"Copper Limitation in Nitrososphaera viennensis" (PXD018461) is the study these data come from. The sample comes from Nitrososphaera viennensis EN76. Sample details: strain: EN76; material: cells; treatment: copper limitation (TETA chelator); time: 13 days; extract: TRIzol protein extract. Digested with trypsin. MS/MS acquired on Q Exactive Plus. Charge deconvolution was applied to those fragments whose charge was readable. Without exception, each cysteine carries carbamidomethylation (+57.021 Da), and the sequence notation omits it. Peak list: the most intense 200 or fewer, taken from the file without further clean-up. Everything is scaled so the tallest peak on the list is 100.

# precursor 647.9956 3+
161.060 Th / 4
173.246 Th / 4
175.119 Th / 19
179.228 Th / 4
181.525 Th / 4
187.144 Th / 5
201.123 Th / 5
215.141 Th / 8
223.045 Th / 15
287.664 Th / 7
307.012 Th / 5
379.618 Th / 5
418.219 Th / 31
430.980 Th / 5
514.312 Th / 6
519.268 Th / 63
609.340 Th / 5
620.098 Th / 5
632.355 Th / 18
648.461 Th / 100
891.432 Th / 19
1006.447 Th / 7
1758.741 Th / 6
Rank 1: LKYGFIDVDGSDITGWR
Match confidence: 90%
Modified residues: none
Matched intensity: 50%
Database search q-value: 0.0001
Protein match: Nucleotidyl-transferase (NVIE_006800, A0A060HHV8)
Residues: 140-156
Organism: Nitrososphaera viennensis
Peak assignments:
175.119  y1
187.144  internal IT-CO
215.141  internal IT
418.219  y3
519.268  y4
609.340  b5
632.355  y5
891.432  y8
1006.447  y9